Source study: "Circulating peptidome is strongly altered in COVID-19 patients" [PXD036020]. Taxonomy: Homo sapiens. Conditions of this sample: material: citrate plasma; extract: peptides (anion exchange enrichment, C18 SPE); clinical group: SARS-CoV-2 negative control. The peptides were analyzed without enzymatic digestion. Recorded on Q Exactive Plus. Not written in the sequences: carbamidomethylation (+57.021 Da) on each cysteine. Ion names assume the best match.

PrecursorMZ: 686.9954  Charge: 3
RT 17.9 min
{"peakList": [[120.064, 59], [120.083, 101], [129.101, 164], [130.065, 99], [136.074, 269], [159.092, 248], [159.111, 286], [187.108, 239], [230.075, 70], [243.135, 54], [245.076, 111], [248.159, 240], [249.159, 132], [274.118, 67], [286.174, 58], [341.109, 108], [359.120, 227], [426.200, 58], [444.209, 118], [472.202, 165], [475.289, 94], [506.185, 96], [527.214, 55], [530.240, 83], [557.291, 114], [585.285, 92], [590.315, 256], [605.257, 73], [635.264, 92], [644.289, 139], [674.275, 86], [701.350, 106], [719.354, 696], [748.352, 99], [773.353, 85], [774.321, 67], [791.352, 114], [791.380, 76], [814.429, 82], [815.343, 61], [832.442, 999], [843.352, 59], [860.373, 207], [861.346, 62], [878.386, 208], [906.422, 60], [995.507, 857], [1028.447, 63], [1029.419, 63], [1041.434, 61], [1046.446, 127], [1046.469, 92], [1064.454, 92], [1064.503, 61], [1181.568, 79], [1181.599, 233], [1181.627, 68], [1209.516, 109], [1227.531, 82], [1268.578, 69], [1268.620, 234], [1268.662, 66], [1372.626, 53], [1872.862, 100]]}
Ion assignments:
120.06	y1
248.16	y2
475.29	y4
590.32	y5
719.35	y6
832.44	y7
995.51	y8
1181.60	y9
1268.62	y10
1872.86	y15
187.11	b2
286.17	b3
530.24	b5
644.29	b6
791.35	b7
878.39	b8
1064.45	b9
1227.53	b10
701.35	y6-H2O
814.43	y7-H2O
773.35	b7-H2O
774.32	b7-NH3
860.37	b8-H2O
861.35	b8-NH3
1046.47	b9-H2O
1209.52	b10-H2O
159.11	a2
230.08	int. DN
243.14	int. LE
245.08	int. DE
274.12	int. SW
341.11	int. DEN-H2O
359.12	int. DEN
472.20	int. LEDN
506.19	int. DENF
120.08	Imm-F
136.07	Imm-Y
159.09	Imm-W
Sequence: SVVDENFSWYLEDNIKT, probability 99%
Modifications: none
Molecular formula: C93H135N21O32
Mass error: +3.0 ppm
Intensity explained: 77%
Neutral mass: 2057.964 Da
Stretches of unproven order: S1-V2, D4-E5, N14-I15